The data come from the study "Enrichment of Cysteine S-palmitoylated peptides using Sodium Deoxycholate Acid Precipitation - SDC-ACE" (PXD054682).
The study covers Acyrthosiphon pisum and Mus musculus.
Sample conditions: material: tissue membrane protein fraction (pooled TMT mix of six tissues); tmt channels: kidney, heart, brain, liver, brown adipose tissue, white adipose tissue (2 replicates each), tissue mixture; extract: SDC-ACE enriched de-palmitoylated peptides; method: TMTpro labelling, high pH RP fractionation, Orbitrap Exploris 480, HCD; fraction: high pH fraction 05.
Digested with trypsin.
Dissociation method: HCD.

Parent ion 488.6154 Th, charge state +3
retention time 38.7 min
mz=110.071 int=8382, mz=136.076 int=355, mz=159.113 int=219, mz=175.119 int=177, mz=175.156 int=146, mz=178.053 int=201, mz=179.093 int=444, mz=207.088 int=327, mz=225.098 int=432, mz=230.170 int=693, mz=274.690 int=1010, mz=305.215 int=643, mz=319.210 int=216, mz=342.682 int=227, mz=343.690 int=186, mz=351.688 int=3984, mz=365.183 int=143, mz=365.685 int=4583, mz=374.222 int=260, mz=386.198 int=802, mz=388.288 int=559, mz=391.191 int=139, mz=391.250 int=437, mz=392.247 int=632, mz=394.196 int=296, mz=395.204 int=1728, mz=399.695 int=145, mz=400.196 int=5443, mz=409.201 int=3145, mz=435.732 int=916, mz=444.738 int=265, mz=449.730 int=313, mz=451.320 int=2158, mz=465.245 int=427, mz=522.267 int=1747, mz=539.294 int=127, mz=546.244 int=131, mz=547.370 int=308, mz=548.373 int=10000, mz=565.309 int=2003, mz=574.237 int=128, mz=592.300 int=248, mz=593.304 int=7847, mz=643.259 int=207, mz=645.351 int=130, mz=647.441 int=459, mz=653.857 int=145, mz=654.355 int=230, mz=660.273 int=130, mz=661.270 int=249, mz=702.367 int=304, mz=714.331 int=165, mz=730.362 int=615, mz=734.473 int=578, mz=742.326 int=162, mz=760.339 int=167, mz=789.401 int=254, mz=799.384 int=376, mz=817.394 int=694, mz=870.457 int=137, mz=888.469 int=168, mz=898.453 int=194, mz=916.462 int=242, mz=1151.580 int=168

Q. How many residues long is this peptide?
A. 8 amino acid residues.

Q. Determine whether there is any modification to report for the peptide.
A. Reportable modification: yes; a TMTpro tag on the N-terminus, carbamidomethylation on C1 and a TMTpro tag on K8.

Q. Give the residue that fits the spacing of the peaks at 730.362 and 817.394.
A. The spacing of 87.032 matches serine (S), whose residue mass is 87.032.

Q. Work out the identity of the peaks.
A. 451.320: y1 | 548.373: y2 | 274.690: y2^2+ | 647.441: y3 | 734.473: y4 | 465.245: b1 | 522.267: b2 | 593.304: b3 | 730.362: b4 | 365.685: b4^2+ | 817.394: b5 | 409.201: b5^2+ | 916.462: b6 | 799.384: b5-18 | 400.196: b5-18^2+ | 898.453: b6-18 | 449.730: b6-18^2+ | 565.309: a3 | 702.367: a4 | 789.401: a5 | 888.469: a6 | 207.088: int. HS-18 | 225.098: int. HS | 395.204: int. AHSV | 110.071: immonium H | 305.215: whole tag

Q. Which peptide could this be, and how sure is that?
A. (tmtpro)-C(cam)GAHSVPK(tmtpro)
Assignment confidence: 0.99